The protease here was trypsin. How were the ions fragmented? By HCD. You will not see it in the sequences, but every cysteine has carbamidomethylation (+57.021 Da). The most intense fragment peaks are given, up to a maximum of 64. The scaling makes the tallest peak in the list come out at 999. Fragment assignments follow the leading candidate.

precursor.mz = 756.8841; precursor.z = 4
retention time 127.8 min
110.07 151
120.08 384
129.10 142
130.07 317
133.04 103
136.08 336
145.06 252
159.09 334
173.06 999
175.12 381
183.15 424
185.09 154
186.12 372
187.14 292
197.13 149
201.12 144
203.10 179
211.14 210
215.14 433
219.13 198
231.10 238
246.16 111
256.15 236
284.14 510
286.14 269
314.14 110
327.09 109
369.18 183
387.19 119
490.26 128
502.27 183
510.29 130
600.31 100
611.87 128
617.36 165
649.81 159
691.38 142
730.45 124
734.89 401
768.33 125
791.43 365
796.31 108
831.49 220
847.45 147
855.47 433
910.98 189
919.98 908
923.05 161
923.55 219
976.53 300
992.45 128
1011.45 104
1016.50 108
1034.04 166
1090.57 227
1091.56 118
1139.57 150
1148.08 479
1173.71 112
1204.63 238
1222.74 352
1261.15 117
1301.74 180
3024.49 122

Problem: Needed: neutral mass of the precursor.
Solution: 3023.507 Da; that is (m/z − 1.00728) times 4.

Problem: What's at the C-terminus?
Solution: Arginine, symbol R.

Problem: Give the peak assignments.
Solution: 136.08 is imm(Y) | 145.06 is a(1) | 173.06 is b(1) | 175.12 is y(1) | 185.09 is int(TT-H2O) | 187.14 is int(LT-CO) | 197.13 is int(LT-H2O) | 201.12 is int(IS) | 203.10 is int(TT) | 215.14 is int(LT) | 231.10 is int(TE) | 286.14 is b(2) | 369.18 is b(3)-H2O | 387.19 is b(3) | 490.26 is y(12)+++ | 691.38 is y(11)++ | 734.89 is y(12)++ | 791.43 is y(13)++ | 855.47 is y(14)++ | 910.98 is y(15)-H2O++ | 919.98 is y(15)++ | 976.53 is y(16)++ | 1090.57 is y(18)++ | 1139.57 is y(19)-NH3++ | 1148.08 is y(19)++ | 1204.63 is y(20)++

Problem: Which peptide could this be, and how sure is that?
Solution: [Carbamyl]-ELTTEIDNNIEQISSYKSEITELRR
Assignment confidence: 90%

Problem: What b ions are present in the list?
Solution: b1, b2 and b3.

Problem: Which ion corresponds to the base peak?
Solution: At m/z 173.06: b(1), corresponding to the first residue (E), charge 1+.

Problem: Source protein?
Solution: Keratin, type I cytoskeletal 10 (KRT10, P13645), residues 346 to 370.